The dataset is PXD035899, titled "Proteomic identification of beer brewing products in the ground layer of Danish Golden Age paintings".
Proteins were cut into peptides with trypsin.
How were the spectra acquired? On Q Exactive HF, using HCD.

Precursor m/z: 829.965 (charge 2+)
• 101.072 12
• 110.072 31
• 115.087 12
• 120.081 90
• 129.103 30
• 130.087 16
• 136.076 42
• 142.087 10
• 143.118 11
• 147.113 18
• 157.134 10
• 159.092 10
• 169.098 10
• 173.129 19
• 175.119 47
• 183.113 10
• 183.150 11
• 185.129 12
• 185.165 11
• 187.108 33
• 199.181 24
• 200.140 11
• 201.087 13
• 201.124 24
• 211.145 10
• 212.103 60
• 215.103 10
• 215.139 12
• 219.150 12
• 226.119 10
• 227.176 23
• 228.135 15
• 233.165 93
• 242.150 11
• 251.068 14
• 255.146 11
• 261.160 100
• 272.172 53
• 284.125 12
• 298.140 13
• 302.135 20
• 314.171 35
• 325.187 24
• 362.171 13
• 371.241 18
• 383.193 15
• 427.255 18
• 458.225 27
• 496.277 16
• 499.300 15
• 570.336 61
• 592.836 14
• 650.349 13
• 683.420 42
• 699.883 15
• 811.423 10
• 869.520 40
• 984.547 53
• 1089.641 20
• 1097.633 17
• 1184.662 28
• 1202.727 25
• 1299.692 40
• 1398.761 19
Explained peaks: [(175.119, "y1"), (272.172, "y2"), (371.241, "y3"), (499.300, "y4"), (570.336, "y5"), (683.420, "y6"), (869.520, "y7"), (984.547, "y8"), (1097.633, "y9"), (1184.662, "y10"), (592.836, "y10++"), (1299.692, "y11"), (650.349, "y11++"), (1398.761, "y12"), (699.883, "y12++"), (261.160, "b2"), (255.146, "y2-NH3"), (233.165, "a2"), (157.134, "internal-IA-CO"), (173.129, "internal-SL-CO"), (183.113, "internal-SL-H2O"), (185.129, "internal-IA"), (187.108, "internal-VD-CO"), (200.140, "internal-QV-CO"), (201.124, "internal-SL"), (215.103, "internal-VD"), (228.135, "internal-QV"), (302.135, "internal-DK(+58.01)"), (325.187, "internal-QVP"), (362.171, "internal-FVD"), (101.072, "imm(Q)"), (120.081, "imm(F)")]
Suggested sequence: LFVDSLDK(+58.01)IAQVPR, probability 75%